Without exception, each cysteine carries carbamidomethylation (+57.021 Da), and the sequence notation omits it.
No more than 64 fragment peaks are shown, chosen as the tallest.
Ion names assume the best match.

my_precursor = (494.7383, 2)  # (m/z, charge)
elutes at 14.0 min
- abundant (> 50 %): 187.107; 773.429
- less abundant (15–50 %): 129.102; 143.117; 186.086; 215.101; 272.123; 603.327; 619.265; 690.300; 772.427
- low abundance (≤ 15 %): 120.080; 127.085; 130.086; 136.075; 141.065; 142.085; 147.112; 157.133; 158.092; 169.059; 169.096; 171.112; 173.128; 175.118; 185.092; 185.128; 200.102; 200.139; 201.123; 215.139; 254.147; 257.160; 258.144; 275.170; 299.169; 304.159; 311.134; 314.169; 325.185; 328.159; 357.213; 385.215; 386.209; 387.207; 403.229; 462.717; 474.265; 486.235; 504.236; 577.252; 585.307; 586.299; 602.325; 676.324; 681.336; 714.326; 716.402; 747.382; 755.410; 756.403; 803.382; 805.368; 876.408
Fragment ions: a2 at 158.09; b2-17 at 169.06; y1 at 175.12; b2 at 186.09; b3 at 299.17; y2 at 304.16; y4 at 504.24; y5 at 619.27; y6 at 690.30; y7 at 803.38
Possible peptides: {"ANLADAEER": "99%"}
Modified residues: none
Chemical formula: C39H65N13O17
Precursor mass error: -0.1 ppm
Bonds covered: 6 of 8
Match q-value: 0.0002
Precursor neutral mass: 987.462 Da
Residues whose order the peaks leave open: A1-N2, A6-E7

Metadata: The origin of the sample is Caenorhabditis elegans. Proteins were digested with trypsin. Fragmentation: HCD; instrument: Orbitrap Exploris 480.